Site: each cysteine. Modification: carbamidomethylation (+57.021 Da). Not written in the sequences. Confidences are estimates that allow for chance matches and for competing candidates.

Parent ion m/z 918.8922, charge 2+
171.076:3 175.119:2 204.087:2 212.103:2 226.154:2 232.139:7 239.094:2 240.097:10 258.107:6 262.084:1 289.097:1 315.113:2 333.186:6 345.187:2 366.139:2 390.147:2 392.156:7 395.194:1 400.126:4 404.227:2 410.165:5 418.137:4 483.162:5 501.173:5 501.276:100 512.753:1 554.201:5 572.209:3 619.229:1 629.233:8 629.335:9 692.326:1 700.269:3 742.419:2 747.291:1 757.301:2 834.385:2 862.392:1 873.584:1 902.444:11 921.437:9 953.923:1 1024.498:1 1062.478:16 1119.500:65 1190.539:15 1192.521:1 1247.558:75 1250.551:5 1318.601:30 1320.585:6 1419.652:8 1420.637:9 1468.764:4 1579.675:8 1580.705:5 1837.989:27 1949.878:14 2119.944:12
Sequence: EQCTAGAGCCLQPATGR [confident]
PTMs: only the fixed ones
Molecular formula: C70H117N25O27S3
Backbone bonds with an ion: 15 of 16
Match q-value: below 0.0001
From protein: Tenascin (TNC, P24821)
Position in protein: 138-154
Species: Homo sapiens
Fragment annotation: y5 501.276 | y12 1247.558 | y10 1119.500 | y13 1318.601 | y9 1062.478 | y11 1190.539 | y8 902.444 | b2-H2O 240.097 | y6 629.335 | y15 1579.675 | b6-H2O 629.233 | y14 1419.652 | y2 232.139 | y3 333.186 | b2 258.107 | b4-H2O 501.173 | b3-H2O 400.126 | b3 418.137 | b7-H2O 700.269 | b5-H2O 572.209 | y7 742.419 | y1 175.119 | a3 390.147 | y4 404.227 | int(QC) 289.097 | int(CT) 262.084

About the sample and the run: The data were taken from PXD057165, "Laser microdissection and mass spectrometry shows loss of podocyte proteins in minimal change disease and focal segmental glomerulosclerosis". Sample species: Homo sapiens. Sample conditions: material: kidney glomeruli (laser-microdissected, FFPE biopsy); clinical group: membranous nephropathy. The enzyme used for digestion was trypsin. Recorded on Q Exactive.